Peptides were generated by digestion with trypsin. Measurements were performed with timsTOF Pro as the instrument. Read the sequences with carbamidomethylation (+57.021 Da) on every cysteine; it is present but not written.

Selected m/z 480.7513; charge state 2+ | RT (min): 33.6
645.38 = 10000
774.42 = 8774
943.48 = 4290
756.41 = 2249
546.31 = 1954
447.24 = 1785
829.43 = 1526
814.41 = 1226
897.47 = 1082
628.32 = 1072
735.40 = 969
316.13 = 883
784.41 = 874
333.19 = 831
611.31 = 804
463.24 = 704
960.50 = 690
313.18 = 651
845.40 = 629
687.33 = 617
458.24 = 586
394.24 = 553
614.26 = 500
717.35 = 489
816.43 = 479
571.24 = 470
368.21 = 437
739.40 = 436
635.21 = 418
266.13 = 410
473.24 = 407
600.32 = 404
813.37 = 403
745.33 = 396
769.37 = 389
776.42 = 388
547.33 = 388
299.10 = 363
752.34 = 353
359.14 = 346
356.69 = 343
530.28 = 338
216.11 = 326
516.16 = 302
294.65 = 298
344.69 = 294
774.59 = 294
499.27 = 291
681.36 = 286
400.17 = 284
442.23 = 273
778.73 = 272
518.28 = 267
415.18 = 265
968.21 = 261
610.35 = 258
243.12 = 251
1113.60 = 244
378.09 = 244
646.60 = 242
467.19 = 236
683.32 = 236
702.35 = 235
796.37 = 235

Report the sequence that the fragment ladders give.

The precursor at m/z 480.7513, charge 2+, has a neutral mass of 959.488 Da.

With water plus a proton (19.018) as the starting point, the y ladder from the C-terminus reads:
y2 333.19: +314.17 = a mass that would fit K + W
y3 447.24: +114.05 = N
y4 546.31: +99.07 = V
y5 645.38: +99.07 = V
y6 774.42: +129.04 = E
From the last y ion to the intact peptide (MH+): 186.08 = W

b-ion ladder, read starting at the N-terminus, from a single proton (1.007):
b2 316.13: +315.12 = a mass that would fit E + W
b(n) 628.32: +312.19 = possibly R + R
b(n) 814.41: +186.09 = W
Going from the last b ion to the whole peptide (MH+ minus water): 128.07 = K

The matched peptide reads WEVVNWK and has a calculated mass of 959.487 Da.

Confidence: 0.98
Peak assignments: 316.13: b2, 333.19: y2, 442.23: internal EVVN, 447.24: y3, 546.31: y4, 600.32: a5, 628.32: b5, 645.38: y5, 756.41: y6-H2O, 774.42: y6, 796.37: b6-H2O, 814.41: b6, 960.50: precursor